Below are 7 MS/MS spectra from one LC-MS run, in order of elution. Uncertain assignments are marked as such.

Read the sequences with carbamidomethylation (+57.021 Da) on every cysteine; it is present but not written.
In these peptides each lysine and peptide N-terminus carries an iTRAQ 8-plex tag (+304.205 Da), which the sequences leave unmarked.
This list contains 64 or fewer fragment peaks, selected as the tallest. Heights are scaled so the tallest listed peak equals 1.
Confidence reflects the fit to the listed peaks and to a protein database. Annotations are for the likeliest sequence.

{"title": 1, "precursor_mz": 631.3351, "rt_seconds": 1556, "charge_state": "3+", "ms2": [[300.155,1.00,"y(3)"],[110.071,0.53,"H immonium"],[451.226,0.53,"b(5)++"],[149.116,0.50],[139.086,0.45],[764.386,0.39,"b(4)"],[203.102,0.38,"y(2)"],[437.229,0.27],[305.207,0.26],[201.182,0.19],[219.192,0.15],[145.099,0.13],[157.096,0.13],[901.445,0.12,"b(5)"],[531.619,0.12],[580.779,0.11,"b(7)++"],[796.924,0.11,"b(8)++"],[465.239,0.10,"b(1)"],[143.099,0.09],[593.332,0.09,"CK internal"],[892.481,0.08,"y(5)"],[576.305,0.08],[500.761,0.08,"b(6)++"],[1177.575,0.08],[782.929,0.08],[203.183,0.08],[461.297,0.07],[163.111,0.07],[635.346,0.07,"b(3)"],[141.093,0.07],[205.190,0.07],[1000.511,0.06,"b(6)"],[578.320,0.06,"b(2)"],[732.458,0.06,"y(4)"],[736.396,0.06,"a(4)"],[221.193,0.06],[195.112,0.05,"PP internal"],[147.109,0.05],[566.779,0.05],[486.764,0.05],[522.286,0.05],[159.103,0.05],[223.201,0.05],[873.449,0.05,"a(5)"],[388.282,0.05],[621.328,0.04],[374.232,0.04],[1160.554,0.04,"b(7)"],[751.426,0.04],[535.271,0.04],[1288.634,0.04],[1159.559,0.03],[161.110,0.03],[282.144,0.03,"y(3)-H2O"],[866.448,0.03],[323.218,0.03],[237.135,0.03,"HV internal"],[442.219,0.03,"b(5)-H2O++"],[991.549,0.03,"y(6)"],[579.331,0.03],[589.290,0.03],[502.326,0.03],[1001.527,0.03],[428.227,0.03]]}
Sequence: CLGEHVCKPPS, 99%
Mass error: -3.7 ppm
Bonds covered: 9 of 10
Peptide ends: one end was not made by the enzyme

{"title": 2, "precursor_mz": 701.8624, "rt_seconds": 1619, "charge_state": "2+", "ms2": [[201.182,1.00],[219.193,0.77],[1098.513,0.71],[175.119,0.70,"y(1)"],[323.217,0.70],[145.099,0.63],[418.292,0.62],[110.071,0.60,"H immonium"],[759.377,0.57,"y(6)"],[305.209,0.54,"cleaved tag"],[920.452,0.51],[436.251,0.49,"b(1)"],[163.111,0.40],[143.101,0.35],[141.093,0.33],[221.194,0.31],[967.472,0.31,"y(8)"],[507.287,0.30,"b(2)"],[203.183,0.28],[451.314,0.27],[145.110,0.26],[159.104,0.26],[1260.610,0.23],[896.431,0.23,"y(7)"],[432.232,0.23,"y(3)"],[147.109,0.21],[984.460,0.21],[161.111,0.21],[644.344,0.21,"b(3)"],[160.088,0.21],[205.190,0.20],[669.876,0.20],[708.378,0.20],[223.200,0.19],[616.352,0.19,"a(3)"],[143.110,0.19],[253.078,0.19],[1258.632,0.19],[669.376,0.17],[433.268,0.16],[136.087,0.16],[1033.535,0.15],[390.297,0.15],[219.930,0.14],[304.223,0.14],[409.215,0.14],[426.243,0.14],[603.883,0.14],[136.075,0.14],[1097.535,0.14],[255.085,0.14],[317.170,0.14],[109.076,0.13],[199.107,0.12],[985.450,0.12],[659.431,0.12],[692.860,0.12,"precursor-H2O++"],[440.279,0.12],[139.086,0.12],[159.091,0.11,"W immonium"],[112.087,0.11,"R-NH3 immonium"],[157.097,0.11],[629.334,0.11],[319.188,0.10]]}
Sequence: MAHPTEAWR, 98%
Mass error: -2.0 ppm
Bonds covered: 5 of 8
Peptide ends: one end was not made by the enzyme

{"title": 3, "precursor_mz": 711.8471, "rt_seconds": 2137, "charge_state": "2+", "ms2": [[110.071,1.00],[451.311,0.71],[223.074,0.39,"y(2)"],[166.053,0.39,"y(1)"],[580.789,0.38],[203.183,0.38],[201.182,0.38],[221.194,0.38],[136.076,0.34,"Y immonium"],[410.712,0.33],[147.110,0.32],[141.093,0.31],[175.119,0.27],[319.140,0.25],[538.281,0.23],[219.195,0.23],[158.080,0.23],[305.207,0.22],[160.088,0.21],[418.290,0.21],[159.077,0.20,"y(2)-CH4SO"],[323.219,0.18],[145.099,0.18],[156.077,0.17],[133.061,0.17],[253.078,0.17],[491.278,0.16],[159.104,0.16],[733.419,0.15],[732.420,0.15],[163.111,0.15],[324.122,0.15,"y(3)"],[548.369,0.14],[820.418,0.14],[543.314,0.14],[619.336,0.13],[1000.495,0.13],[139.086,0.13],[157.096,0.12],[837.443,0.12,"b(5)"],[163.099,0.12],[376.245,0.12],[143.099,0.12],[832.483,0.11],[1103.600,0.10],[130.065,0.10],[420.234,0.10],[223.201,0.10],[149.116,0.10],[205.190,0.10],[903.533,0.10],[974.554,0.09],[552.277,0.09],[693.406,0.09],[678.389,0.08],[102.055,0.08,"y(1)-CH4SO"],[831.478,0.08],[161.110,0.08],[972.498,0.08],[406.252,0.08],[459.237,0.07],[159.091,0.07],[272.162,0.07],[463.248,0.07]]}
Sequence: ICTTGYVTGM[Oxidation], 90%
Mass error: -2.9 ppm
Bonds covered: 4 of 9
From protein: Uncharacterized protein (C7M84_007383, A0A3R7QPS5)
Peptide ends: one end was not made by the enzyme

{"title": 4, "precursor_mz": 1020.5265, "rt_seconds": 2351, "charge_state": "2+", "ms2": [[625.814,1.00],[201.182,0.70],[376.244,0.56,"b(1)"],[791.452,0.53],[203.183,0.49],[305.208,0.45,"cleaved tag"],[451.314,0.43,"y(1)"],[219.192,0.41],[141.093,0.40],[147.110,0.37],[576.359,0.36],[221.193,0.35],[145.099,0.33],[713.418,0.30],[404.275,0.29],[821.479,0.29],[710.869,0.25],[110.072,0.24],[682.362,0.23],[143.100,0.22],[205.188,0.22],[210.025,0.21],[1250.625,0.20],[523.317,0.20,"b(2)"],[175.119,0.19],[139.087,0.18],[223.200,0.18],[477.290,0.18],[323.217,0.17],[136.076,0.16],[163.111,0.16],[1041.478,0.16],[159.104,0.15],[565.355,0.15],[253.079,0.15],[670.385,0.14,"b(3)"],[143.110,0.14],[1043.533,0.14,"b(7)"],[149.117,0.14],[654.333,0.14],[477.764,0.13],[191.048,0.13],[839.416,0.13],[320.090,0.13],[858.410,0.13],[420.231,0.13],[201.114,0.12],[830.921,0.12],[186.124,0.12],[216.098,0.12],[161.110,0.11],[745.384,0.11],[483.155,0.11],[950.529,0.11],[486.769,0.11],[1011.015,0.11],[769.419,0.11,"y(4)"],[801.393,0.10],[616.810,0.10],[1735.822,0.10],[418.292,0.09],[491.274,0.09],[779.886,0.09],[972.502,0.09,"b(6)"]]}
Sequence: AFFSTNAVEGTCK, 70%; none of these, 30%

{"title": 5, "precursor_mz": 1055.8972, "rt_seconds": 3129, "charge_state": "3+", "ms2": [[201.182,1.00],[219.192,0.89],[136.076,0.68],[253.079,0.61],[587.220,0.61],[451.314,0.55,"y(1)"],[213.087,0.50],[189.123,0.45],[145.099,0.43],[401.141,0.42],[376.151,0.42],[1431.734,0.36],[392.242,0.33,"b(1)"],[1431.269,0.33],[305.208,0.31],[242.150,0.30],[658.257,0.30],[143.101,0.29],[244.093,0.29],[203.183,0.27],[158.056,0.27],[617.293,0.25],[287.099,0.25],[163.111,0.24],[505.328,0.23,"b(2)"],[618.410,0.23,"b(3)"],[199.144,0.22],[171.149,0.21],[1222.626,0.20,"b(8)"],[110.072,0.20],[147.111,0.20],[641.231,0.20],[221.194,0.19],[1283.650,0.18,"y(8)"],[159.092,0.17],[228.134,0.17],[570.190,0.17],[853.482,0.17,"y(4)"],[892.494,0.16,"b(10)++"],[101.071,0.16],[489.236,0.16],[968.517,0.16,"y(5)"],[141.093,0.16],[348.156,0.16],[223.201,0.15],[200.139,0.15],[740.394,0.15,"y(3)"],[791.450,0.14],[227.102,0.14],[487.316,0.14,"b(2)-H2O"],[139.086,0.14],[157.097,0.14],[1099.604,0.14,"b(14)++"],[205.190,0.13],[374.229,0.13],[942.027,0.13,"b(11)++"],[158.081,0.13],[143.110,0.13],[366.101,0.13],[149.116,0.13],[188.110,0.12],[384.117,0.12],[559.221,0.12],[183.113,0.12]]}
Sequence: SILCTVEDEKVSIDDLCEK, 99%
Mass error: -0.5 ppm
Bonds covered: 10 of 18
From protein: Elongation factor 1-delta protein (C7M84_015318, A0A3R7LWV0)
Peptide ends: one end was not made by the enzyme

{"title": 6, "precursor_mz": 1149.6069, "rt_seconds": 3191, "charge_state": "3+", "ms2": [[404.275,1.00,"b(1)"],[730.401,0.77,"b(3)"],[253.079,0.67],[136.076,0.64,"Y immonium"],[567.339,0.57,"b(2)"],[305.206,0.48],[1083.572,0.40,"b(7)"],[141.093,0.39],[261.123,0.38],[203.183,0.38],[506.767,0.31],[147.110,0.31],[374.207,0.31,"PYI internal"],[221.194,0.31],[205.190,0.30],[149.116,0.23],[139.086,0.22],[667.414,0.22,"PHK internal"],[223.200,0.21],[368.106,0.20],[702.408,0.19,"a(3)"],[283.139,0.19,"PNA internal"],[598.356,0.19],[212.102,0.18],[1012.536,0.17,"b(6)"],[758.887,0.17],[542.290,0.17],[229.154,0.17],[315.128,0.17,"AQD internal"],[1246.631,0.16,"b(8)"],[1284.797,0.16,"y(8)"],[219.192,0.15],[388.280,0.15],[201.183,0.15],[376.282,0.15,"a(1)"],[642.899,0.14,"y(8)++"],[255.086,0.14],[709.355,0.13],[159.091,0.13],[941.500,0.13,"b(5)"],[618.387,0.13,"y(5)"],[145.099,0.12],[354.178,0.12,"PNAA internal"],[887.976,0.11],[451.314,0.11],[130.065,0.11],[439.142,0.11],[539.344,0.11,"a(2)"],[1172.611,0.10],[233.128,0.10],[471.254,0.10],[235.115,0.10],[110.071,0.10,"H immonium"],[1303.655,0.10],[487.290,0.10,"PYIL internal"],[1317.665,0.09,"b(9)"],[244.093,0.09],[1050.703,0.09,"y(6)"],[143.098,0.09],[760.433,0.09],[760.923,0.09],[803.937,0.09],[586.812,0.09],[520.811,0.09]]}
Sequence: VYYPNAAYAQDVAEDGMPHKPYILL, 90%
Mass error: +4.3 ppm
Bonds covered: 11 of 24
Peptide ends: one end was not made by the enzyme

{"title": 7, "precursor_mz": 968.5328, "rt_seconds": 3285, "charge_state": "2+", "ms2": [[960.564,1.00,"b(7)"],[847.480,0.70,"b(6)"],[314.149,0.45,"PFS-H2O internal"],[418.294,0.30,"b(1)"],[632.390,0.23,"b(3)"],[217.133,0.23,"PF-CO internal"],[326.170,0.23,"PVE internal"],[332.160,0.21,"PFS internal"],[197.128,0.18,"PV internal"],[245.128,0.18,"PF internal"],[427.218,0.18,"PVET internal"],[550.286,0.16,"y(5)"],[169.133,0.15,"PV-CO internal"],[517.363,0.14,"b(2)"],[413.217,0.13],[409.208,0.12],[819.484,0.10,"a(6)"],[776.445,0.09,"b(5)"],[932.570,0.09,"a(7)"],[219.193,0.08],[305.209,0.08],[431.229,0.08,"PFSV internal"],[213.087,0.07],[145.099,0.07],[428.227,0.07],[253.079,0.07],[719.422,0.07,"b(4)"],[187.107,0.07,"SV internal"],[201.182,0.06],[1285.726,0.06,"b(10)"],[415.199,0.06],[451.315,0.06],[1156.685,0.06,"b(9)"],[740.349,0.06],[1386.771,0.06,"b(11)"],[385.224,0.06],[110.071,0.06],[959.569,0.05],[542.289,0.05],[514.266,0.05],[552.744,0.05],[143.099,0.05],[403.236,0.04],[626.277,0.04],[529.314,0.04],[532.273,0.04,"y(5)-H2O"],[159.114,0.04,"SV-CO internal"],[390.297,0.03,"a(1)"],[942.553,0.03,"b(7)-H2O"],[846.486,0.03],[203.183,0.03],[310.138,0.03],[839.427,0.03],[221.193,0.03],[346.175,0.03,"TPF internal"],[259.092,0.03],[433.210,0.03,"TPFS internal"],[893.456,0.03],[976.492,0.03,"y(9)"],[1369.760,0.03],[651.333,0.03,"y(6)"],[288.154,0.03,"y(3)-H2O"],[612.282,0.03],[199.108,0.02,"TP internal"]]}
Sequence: IVDSGAIPVETPFSVT, 99%
Mass error: +0.1 ppm
Bonds covered: 10 of 15
From protein: Peptidyl-prolyl cis-trans isomerase (C7M84_000601, A0A3R7N980)
Peptide ends: one end was not made by the enzyme

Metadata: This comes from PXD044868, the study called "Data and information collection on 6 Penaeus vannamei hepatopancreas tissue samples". Organism(s): Penaeus vannamei. The sample: material: hepatopancreas; treatment: white spot syndrome virus infection; time: 12 h post infection. The protein sample was treated with trypsin for digestion. Instrument used: Q Exactive HF.